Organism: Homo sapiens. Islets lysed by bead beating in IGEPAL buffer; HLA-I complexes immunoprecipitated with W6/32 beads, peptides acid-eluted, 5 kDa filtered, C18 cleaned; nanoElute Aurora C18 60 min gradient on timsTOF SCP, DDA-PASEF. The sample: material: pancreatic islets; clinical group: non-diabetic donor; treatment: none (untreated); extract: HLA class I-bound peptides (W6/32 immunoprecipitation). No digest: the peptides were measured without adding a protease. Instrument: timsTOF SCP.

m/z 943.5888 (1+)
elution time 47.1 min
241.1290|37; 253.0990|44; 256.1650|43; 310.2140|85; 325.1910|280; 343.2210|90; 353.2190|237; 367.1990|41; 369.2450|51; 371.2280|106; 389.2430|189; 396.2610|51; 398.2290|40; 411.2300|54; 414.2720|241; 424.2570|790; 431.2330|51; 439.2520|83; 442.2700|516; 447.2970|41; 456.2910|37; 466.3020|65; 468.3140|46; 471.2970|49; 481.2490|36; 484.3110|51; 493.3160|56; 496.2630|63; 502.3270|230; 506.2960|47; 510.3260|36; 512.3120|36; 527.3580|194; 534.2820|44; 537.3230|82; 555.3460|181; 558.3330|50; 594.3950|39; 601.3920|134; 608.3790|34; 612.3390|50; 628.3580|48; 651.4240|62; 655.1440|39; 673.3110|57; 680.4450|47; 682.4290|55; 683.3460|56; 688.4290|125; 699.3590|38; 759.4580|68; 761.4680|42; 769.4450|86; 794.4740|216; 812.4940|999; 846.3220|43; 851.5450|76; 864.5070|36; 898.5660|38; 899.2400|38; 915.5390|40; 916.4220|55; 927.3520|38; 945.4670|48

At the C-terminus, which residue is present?
Leucine or isoleucine, L/I.

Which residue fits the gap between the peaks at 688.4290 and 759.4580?
The gap equals 71.0290 and corresponds to alanine (A), which has a residue mass of 71.0371.

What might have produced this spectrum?
#1 ALASVIKEL (0.99)

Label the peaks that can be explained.
256.1650 = b3, 325.1910 = b4-H2O, 371.2280 = y3-H2O, 389.2430 = y3, 414.2720 = a5, 424.2570 = b5-H2O, 442.2700 = b5, 484.3110 = y4-H2O, 502.3270 = y4, 527.3580 = a6, 555.3460 = b6, 601.3920 = y5, 688.4290 = y6, 759.4580 = y7, 794.4740 = b8-H2O, 812.4940 = b8

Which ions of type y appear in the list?
y3, y4, y5, y6 and y7.

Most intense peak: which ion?
Ion b8 is the peak at m/z 812.4940: the first 8 residues (ALASVIKE), charge 1+.

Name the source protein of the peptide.
Intraflagellar transport protein 81 homolog (IFT81, Q8WYA0), residues 503 to 511.